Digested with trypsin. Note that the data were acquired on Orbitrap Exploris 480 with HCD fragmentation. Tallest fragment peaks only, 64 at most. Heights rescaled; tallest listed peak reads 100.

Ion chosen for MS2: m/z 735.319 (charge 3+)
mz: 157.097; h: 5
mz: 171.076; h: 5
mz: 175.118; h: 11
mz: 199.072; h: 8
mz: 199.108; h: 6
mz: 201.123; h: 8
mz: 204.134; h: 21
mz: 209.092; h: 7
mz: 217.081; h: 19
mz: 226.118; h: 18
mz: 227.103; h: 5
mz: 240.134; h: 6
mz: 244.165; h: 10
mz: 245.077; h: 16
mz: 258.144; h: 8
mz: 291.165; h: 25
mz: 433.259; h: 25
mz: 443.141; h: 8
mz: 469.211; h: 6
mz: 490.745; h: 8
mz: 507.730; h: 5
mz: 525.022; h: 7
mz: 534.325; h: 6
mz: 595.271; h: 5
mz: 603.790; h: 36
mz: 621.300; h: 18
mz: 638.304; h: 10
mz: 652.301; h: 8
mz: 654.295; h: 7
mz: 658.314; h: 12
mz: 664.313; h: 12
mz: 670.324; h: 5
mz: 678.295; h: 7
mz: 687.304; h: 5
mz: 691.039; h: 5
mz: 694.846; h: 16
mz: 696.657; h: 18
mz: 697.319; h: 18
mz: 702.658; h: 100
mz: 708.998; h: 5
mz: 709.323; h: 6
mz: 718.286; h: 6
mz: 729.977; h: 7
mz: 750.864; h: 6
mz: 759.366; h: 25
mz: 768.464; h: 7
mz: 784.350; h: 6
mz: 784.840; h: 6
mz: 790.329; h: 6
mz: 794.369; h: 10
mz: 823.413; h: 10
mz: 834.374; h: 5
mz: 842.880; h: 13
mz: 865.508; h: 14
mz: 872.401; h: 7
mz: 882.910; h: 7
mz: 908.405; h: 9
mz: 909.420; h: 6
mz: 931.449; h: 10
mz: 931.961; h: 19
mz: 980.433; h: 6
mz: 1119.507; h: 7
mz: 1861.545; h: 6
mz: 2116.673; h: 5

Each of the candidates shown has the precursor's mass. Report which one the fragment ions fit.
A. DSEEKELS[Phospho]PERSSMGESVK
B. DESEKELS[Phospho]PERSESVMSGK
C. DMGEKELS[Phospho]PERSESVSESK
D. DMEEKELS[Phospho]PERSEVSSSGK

B

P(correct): 99%
Fragment ions: 199.108 internal PE-CO, 204.134 y2, 209.092 internal PE-H2O, 217.081 a2, 227.103 internal PE, 240.134 internal EK-H2O, 245.077 b2, 258.144 internal EK, 291.165 y3, 443.141 b4-H2O, 490.745 y9^2, 595.271 y11-NH3^2, 603.790 y11^2, 638.304 y12-H3PO4^2, 678.295 y12-H2O^2, 694.846 y13-H3PO4^2, 702.658 prec-H3PO4^3, 718.286 b6, 759.366 y14-H3PO4^2, 823.413 y15-H3PO4^2, 842.880 b15-H3PO4^2, 872.401 y15^2, 908.405 b16-H3PO4^2, 931.449 y17-H3PO4^2, 980.433 y17^2